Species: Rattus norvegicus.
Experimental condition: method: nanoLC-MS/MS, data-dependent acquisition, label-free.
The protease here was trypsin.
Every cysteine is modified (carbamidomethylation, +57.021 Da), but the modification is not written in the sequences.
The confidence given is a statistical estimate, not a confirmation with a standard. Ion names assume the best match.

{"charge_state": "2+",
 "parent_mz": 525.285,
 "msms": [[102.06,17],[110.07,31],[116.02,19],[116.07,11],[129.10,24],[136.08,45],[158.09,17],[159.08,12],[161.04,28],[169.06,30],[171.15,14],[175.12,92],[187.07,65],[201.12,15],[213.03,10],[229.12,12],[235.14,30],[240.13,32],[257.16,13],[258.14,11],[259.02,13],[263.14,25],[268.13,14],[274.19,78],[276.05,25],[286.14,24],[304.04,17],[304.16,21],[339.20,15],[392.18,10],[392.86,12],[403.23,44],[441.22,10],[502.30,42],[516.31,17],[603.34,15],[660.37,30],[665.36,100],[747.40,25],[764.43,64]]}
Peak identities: 665.36 y5 | 175.12 y1 | 274.19 y2 | 187.07 b2 | 764.43 y6 | 136.08 imm Y | 403.23 y3 | 502.30 y4 | 235.14 int. VY-28 | 169.06 b2-18 | 747.40 y6-17 | 263.14 int. VY | 286.14 b3 | 158.09 y1-17 | 102.06 a1 | 201.12 int. VE-28 | 268.13 b3-18 | 257.16 y2-17 | 229.12 int. VE | 159.08 a2 | 258.14 a3 | 392.18 int. YVE
Interpretation: EGVVYVEVR 0.99
Modified residues: none | Molecular formula: C47H76N12O15 | Matched intensity: 70% | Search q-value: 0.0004 | Source protein: Adenosine deaminase (Ada, Q920P6) | Order taken from the database: E1-G2